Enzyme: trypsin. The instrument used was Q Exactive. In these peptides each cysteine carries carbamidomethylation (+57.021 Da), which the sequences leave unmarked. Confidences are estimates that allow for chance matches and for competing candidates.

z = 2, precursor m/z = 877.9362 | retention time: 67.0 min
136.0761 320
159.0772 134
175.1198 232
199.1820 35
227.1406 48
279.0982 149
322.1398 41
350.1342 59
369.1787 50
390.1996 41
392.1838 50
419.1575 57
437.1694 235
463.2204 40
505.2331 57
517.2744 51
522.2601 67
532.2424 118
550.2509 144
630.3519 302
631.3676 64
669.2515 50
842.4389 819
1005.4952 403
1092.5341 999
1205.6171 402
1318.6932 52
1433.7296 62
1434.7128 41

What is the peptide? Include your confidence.
SAYDLLSYPDINLDR
Reliability: 0.99

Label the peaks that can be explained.
  175.1198 y1 +R
  517.2744 y4 +NLD
  630.3519 y5 +I
  842.4389 y7 +PD
  1005.4952 y8 +Y
  1092.5341 y9 +S
  1205.6171 y10 +L
  1318.6932 y11 +L
  1433.7296 y12 +D
  159.0772 b2 +SA
  322.1398 b3 +Y
  437.1694 b4 +D
  550.2509 b5 +L
  419.1575 b4-H2O
  532.2424 b5-H2O
  522.2601 a5
  279.0982 internal YD
  350.1342 internal AYD
  392.1838 internal YDL
  463.2204 internal AYDL
  136.0761 imm Y

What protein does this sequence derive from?
tRNA uridine 5-carboxymethylaminomethyl modification enzyme MnmG (mnmG, Q57AJ7), residues 506 to 520.

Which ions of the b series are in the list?
b2, b3, b4 and b5.

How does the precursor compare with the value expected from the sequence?
m/z calculated: 877.9334. Resulting error: +3.2 ppm.